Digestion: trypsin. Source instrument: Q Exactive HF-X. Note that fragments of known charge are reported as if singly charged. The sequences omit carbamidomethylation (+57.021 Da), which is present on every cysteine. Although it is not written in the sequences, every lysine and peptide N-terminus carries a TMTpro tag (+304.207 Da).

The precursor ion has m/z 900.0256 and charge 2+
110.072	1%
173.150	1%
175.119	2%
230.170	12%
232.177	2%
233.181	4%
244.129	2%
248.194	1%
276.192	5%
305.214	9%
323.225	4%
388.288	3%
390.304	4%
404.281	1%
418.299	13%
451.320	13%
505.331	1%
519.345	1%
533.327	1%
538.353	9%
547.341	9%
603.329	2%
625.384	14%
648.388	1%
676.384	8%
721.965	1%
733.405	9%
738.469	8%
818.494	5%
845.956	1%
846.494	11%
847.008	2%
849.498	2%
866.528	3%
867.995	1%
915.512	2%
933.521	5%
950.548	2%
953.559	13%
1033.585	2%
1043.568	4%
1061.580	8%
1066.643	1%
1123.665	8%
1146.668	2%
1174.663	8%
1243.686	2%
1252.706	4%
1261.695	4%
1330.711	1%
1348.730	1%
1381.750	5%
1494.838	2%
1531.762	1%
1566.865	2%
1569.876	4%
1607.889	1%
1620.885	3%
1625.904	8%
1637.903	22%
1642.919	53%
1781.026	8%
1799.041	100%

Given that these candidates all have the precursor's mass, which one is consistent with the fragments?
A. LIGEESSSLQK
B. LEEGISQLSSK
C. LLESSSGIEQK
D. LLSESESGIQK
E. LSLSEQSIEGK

Answer: B, LEEGISQLSSK. Matched ions (b and y): 8 for A, 20 for B, 4 for C, 4 for D and 5 for E.

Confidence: secure
Matched peaks: 451.320 y1+; 538.353 y2+; 625.384 y3+; 738.469 y4+; 866.528 y5+; 953.559 y6+; 1066.643 y7+; 1123.665 y8+; 1252.706 y9+; 1381.750 y10+; 418.299 b1+; 547.341 b2+; 676.384 b3+; 733.405 b4+; 846.494 b5+; 933.521 b6+; 1061.580 b7+; 1174.663 b8+; 1261.695 b9+; 1348.730 b10+; 849.498 y5-NH3+; 915.512 b6-H2O+; 1043.568 b7-H2O+; 1243.686 b9-H2O+; 1330.711 b10-H2O+; 390.304 a1+; 519.345 a2+; 648.388 a3+; 818.494 a5+; 1033.585 a7+; 1146.668 a8+; 1799.041 p+; 305.214 whole tag